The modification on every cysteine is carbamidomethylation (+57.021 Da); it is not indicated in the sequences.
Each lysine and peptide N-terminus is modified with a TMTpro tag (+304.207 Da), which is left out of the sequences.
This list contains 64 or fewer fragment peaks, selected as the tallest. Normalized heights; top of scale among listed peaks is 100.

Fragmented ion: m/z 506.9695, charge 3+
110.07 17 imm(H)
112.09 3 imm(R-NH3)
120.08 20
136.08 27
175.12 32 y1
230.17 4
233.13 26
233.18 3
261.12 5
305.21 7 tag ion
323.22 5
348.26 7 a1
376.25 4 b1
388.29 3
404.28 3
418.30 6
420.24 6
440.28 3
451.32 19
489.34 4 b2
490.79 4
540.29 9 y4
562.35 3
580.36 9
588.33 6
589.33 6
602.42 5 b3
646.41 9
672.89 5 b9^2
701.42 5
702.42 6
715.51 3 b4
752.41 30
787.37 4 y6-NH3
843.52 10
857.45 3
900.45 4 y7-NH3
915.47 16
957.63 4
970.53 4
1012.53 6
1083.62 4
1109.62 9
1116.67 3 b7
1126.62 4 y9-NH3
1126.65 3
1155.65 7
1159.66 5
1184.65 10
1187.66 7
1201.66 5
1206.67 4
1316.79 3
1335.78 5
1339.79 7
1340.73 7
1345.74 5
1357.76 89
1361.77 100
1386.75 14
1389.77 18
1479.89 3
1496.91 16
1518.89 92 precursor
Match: AILLLEHVER with a sodium ion in place of a proton (+21.982 Da); the site is not settled 40%
Observed mass: 1517.887 Da

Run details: Sample source (organism): Rattus norvegicus. The proteins underwent trypsin digestion. Spectra were acquired on Q Exactive HF.